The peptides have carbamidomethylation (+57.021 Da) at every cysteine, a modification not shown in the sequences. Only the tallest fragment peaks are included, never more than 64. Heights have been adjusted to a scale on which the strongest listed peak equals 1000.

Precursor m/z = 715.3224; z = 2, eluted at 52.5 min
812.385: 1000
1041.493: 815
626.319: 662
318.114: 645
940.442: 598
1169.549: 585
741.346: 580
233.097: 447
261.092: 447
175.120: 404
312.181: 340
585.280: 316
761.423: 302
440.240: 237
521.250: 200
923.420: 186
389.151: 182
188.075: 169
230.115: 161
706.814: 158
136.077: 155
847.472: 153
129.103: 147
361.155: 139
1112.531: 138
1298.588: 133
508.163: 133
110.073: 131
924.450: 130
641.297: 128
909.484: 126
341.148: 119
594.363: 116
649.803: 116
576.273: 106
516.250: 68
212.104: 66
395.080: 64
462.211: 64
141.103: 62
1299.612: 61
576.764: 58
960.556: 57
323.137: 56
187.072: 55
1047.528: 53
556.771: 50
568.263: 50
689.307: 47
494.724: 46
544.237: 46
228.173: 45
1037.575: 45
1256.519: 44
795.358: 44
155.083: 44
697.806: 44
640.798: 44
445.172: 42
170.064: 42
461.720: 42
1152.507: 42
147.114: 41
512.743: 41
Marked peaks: 175.120 is y1; 312.181 is y2; 440.240 is y3; 626.319 is y4; 741.346 is y5; 812.385 is y6; 940.442 is y7; 1041.493 is y8; 521.250 is y8^2; 1112.531 is y9; 556.771 is y9^2; 1169.549 is y10; 585.280 is y10^2; 1298.588 is y11; 649.803 is y11^2; 261.092 is b2; 318.114 is b3; 389.151 is b4; 795.358 is y6-17; 923.420 is y7-17; 461.720 is y7-18^2; 462.211 is y7-17^2; 576.273 is y10-18^2; 576.764 is y10-17^2; 640.798 is y11-18^2; 233.097 is a2; 361.155 is a4; 706.814 is precursor-17^2; 187.072 is internal EG; 212.104 is internal TQ-18; 230.115 is internal TQ; 110.073 is Imm-H
Suggested sequence: MEGATQADWQHR
Confidence in the match: 99%
Modified residues: none
Elemental formula: C59H88N20O20S
Calculated monoisotopic mass: 1428.6204 Da
Share of listed intensity explained: 77%
Bonds covered: 11 of 11
Source protein: Alpha-ketoglutarate-dependent dioxygenase alkB homolog 3 (ALKBH3, Q96Q83)
Location: 247-258
Observed mass: 1428.630 Da
Order not shown by the fragments: none

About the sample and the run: The specimen is from Homo sapiens. Fragmentation: HCD.